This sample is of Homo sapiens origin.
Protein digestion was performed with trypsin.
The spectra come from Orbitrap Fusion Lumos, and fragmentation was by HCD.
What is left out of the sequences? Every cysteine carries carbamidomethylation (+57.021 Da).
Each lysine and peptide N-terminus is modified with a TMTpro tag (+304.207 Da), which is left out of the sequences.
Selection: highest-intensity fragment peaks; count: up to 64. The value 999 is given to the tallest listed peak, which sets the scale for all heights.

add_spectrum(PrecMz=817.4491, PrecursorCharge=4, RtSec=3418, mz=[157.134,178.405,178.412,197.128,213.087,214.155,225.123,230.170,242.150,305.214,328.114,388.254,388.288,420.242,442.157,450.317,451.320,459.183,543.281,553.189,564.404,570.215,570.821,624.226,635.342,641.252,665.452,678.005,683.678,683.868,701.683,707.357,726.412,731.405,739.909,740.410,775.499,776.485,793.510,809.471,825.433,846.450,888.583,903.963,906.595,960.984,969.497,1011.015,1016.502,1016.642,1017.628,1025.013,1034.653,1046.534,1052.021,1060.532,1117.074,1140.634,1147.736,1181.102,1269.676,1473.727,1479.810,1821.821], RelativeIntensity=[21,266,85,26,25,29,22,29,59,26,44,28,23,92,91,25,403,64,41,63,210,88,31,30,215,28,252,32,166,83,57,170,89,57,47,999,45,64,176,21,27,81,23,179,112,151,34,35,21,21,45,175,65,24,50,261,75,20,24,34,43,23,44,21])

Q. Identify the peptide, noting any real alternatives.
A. DVRPAPAEEPLPDDNQAIQLQTLK
ID confidence: 99%
Other candidates: none

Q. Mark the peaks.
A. int. PD (213.09) | int. IQ-28 (214.16) | int. IQ (242.15) | tag ion (305.21) | int. PDD (328.11) | y4-18(2+) (388.25) | b1 (420.24) | int. PDDN (442.16) | y1 (451.32) | y2 (564.40) | int. PDDNQ (570.22) | b8(2+) (570.82) | b9(2+) (635.34) | int. PDDNQA (641.25) | y3 (665.45) | b10(2+) (683.87) | b11-18(2+) (731.41) | b11(2+) (740.41) | y4-18 (775.50) | y4-17 (776.49) | y4 (793.51) | b13(2+) (846.45) | y5-18 (888.58) | b14(2+) (903.96) | y5 (906.60) | b15(2+) (960.98) | b16-17(2+) (1016.50) | y6-18 (1016.64) | y6-17 (1017.63) | b16(2+) (1025.01) | y6 (1034.65) | b17-17(2+) (1052.02) | b17(2+) (1060.53) | b18(2+) (1117.07) | b8 (1140.63) | y7 (1147.74) | b19(2+) (1181.10) | b9 (1269.68) | b11 (1479.81)

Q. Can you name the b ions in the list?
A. b1, b8, b9, b10, b11, b13, b14, b15, b16, b17, b18 and b19.

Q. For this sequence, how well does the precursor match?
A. With a calculated m/z of 817.4524, the error comes to -4.0 ppm.

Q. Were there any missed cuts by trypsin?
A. No, none.

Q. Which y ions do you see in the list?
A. y1, y2, y3, y4, y5, y6 and y7.